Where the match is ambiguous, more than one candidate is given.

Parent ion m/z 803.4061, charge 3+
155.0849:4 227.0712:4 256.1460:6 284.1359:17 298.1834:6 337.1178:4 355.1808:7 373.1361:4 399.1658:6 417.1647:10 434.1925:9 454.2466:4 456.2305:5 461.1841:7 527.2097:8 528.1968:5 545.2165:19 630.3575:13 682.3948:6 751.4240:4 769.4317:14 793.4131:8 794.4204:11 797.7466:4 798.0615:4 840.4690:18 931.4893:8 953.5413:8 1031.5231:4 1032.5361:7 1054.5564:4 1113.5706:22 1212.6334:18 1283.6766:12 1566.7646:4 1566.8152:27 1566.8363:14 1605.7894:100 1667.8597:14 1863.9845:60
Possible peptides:
* ATEDQPVTPWAVC(+57.02)IASGHSLLR	99%
Modifications: carbamidomethylation on C13
Calculated mass: 2407.1954 Da
Intensity explained: 52%
Bonds covered: 11 of 21
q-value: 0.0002
Precursor neutral mass: 2407.196 Da
Residues whose order the peaks leave open: A1-D4, P6-V7, P9-W10, G17-R22
Marked peaks: int. PW (284.1359), int. EDQ (373.1361), b4 (417.1647), b5-H2O (527.2097), b5-NH3 (528.1968), b5 (545.2165), y6 (682.3948), y7-H2O (751.4240), y7 (769.4317), y8 (840.4690), y9 (953.5413), y10 (1113.5706), y11 (1212.6334), y12 (1283.6766), y14 (1566.8152), y15 (1667.8597), y17 (1863.9845)

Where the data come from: Recorded for this sample: organism: Hordeum vulgare; material: seed embryo; extract: phosphopeptide enrichment (HAMMOC). The sample was digested using trypsin. Which instrument? TripleTOF 5600.